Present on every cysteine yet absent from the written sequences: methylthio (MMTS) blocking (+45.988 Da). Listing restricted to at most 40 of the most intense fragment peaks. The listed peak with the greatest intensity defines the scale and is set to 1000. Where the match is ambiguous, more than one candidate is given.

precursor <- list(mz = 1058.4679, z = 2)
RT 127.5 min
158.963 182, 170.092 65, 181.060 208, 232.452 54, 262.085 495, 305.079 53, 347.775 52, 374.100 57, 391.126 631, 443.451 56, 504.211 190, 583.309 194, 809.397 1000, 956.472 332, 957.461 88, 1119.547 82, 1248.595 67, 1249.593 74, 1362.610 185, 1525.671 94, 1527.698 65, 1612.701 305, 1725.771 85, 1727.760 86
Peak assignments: 262.085 b2; 374.100 b3-NH3; 391.126 b3; 504.211 b4; 583.309 y5; 809.397 y7; 956.472 y8; 1119.547 y9; 1248.595 y10; 1249.593 y10 iso1; 1362.610 y11; 1525.671 y12; 1612.701 y13; 1725.771 y14
Hits:
  NM(+15.99)ELSYNEYFPETTSFK (0.99)
Mass error: +3.3 ppm
Share of listed intensity explained: 81%
Cleavages seen: 10 of 16
Protein match: Vacuolar protein sorting-associated protein 74 (VPS74, Q06385)
Residues: 232-248
Observed mass: 2114.921 Da
Residues the ladder does not order: N1-M2, P11-E12, T13-K17

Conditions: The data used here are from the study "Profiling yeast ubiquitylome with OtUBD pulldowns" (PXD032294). Sample source (organism): Saccharomyces cerevisiae. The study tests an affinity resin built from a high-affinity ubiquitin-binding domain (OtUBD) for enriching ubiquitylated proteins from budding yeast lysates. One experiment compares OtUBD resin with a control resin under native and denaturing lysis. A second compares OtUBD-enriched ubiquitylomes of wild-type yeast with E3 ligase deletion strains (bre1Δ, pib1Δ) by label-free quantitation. Sample details: material: whole cell lysate, affinity pulldown eluate; medium: YPD; time: mid-exponential phase. Peptides were generated by digestion with trypsin. What were the spectra measured on? Q Exactive.